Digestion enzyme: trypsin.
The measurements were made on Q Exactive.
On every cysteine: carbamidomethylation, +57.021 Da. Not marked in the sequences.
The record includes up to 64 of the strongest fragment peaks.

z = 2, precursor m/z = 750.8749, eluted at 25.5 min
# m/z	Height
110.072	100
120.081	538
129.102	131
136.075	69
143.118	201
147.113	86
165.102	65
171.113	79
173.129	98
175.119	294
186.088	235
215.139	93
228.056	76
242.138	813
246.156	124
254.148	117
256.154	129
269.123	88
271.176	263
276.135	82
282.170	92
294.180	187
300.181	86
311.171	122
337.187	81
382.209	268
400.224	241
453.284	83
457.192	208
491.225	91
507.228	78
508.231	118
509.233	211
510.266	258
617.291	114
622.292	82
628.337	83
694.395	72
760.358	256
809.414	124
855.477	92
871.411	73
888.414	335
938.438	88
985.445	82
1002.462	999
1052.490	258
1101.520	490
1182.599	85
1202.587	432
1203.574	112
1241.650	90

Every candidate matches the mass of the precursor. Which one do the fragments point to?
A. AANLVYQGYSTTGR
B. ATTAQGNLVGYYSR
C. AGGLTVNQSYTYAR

AGGLTVNQSYTYAR (C). Series b and y, matched ions: 1 for A, 1 for B and 10 for C.

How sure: 0.99
Fragment assignments:
imm. Y: 136.075
GL-CO internal: 143.118
GL internal: 171.113
y1+: 175.119
b3+: 186.088
LT internal: 215.139
y2+: 246.156
b5-H2O+: 382.209
b5+: 400.224
y4+: 510.266
y6+: 760.358
y7-NH3+: 871.411
y7+: 888.414
y8-NH3+: 985.445
y8+: 1002.462
y9+: 1101.520
y10+: 1202.587